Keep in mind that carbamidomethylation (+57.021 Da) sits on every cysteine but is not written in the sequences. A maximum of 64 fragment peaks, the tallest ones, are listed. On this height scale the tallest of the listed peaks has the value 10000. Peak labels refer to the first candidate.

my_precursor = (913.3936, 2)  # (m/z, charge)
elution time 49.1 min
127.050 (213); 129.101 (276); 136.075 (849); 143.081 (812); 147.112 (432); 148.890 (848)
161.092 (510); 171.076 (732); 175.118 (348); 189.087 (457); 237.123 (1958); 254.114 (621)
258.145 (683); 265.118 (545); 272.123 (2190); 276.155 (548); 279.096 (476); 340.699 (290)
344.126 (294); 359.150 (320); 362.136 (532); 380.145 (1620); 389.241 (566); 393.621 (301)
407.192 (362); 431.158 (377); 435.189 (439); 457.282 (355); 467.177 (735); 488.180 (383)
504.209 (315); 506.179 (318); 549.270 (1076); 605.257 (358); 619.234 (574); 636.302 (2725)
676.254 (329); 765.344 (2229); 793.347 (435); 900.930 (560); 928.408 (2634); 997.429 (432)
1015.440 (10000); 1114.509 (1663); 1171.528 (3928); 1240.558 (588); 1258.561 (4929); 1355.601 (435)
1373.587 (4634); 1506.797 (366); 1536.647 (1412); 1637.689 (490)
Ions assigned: 147.112 -> y1; 276.155 -> y2; 389.241 -> y3; 549.270 -> y4; 636.302 -> y5; 765.344 -> y6; 928.408 -> y7; 1015.440 -> y8; 1114.509 -> y9; 1171.528 -> y10; 1258.561 -> y11; 1373.587 -> y12; 1536.647 -> y13; 1637.689 -> y14; 189.087 -> b2; 129.101 -> y1-H2O; 258.145 -> y2-H2O; 997.429 -> y8-H2O; 1240.558 -> y11-H2O; 171.076 -> b2-H2O; 272.123 -> b3-H2O; 435.189 -> b4-H2O; 161.092 -> a2; 237.123 -> internal TY-CO; 265.118 -> internal TY; 279.096 -> internal YD; 362.136 -> internal TYD-H2O; 380.145 -> internal TYD; 407.192 -> internal GVSY; 467.177 -> internal STYD; 136.075 -> imm. Y
Best candidate: TSTYDSGVSYESCIEK
Confidence in the match: almost certain, 99%
Other possibilities: none in contention
Modified residues: only the fixed ones
Elemental formula: C76H116N18O32S
Precursor error: +0.1 ppm
Explained intensity: 85%
Cleavages seen: 14 of 15
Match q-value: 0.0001
Taxon: Pisum sativum

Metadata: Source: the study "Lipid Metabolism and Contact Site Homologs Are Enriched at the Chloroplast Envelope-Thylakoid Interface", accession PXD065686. The sample derives from Lathyrus oleraceus. Conditions of this sample: material: chloroplast membrane fraction; extract: sucrose gradient membrane fraction, in-gel tryptic digest. The proteins were cleaved with trypsin. The peptides were measured on Orbitrap Eclipse.